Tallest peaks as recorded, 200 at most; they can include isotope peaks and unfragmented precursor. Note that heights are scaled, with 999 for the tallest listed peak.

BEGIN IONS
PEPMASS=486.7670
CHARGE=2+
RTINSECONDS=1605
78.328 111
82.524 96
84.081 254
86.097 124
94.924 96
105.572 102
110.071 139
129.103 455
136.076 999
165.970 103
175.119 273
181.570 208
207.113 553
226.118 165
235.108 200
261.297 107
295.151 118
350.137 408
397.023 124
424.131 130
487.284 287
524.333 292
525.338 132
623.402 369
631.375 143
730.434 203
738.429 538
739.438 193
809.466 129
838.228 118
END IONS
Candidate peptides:
1. YADVIVHR | confident, 99%
From protein: Exosome complex exonuclease RRP44 (DIS3, Q9Y2L1)
Protein positions: 782-789
Species: Homo sapiens
Stretches of unproven order: I5-H7
Peak assignments: 136.08 (immonium Y), 207.11 (a2), 738.43 (y6), 350.14 (b3), 623.40 (y5), 524.33 (y4), 175.12 (y1), 235.11 (b2), 739.44 (y6 isotope), 110.07 (immonium H), 525.34 (y4 isotope), 809.47 (y7), 86.10 (immonium L/I), 295.15 (y2-17)

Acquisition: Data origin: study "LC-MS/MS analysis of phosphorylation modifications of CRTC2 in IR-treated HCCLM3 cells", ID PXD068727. The sample was prepared from Homo sapiens. CRTC2 pull-down with Dynabeads from irradiated cells; reduction, alkylation, overnight trypsin digestion; EASY-nLC 1200 C18 nano-LC, 130 min gradient; Orbitrap Eclipse, data-dependent acquisition, MS1 60,000 and MS2 15,000 resolution. Experimental condition: strain: HCCLM3; material: cells; treatment: ionizing irradiation; extract: CRTC2 pull-down, tryptic digest. Proteins were subjected to digestion with trypsin. Instrument: Orbitrap Eclipse; fragmentation: HCD.